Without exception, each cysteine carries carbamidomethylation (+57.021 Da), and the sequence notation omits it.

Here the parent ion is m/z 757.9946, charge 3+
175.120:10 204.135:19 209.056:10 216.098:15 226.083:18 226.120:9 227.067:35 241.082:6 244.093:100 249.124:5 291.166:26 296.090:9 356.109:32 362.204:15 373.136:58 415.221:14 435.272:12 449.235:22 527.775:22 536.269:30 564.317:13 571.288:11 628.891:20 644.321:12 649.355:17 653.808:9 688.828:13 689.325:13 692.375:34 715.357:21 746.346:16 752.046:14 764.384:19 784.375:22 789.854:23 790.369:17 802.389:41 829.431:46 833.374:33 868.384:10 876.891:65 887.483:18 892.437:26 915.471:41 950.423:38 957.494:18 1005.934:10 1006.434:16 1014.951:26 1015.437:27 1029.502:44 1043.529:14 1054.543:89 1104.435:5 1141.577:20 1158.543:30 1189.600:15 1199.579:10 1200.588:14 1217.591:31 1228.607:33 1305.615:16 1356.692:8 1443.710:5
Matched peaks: 244.093 = b2 | 876.891 = y17^2+ | 373.136 = b3 | 1029.502 = y10 | 950.423 = y18^2+ | 227.067 = b2-NH3 | 833.374 = y16^2+ | 356.109 = b3-NH3 | 536.269 = y6 | 1158.543 = y11 | 1015.437 = y19^2+ isotope | 892.437 = y9 | 291.166 = y3 | 1014.951 = y19^2+ | 789.854 = y15^2+ | 449.235 = y5 | 204.135 = y2 | 764.384 = y8 | 226.083 = b2-H2O | 790.369 = y15^2+ isotope | 649.355 = y7 | 1006.434 = y19-NH3^2+ | 1305.615 = y12 | 746.346 = y14^2+ | 216.098 = a2 | 362.204 = y4 | 689.325 = y13^2+ isotope | 688.828 = y13^2+ | 1005.934 = y19-H2O^2+ | 868.384 = y17-NH3^2+
Candidates, best first:
- DQEFSSSDAFEHQDISSASGK (99%)
Modifications: none | Molecular formula: C94H138N26O40 | Precursor mass error: +2.5 ppm | Bonds covered: 18 of 20 | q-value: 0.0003 | Taxon: Mus musculus

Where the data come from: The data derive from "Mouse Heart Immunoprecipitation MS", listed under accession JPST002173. This sample is of Mus musculus origin. The study asks how the chaperone HSC70 coordinates the COP9 signalosome and SCF ubiquitin ligase activities. Endogenous HSC70 was immunoprecipitated from unstressed mouse heart tissue, with non-specific rabbit IgG as the negative control, and the co-precipitated proteins were identified by mass spectrometry. Digestion was done with trypsin. Mass spectrometer: Q Exactive.